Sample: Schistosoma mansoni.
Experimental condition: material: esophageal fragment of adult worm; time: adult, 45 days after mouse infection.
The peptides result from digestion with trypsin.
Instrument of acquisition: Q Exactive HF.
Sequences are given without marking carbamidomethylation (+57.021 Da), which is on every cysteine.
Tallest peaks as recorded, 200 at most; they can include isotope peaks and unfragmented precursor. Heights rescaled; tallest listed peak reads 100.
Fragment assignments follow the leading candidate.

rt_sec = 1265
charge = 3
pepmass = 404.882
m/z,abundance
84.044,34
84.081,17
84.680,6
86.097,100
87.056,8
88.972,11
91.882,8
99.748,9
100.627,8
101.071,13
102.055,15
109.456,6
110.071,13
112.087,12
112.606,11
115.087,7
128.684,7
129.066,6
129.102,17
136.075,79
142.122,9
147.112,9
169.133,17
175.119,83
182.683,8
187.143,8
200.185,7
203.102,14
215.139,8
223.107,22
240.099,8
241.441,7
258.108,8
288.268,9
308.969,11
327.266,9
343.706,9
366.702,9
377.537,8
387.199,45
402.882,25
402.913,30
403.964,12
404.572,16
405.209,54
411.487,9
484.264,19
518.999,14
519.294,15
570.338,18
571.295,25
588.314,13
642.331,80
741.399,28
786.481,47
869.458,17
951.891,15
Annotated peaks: 84.044: Imm-E-H2O | 86.097: Imm-L/I | 101.071: Imm-Q | 102.055: Imm-E | 110.071: Imm-H | 112.087: Imm-R-NH3 | 175.119: y1 | 187.143: a2 | 215.139: b2 | 484.264: y4 | 571.295: y5 | 642.331: y6 | 741.399: y7 | 869.458: y8
Leading candidate: LTEQVASHATR
Estimated confidence: confident, 99%
Modifications: none; Molecular formula: C50H85N17O18; Theoretical neutral mass: 1211.6258 Da; Explained intensity: 40%; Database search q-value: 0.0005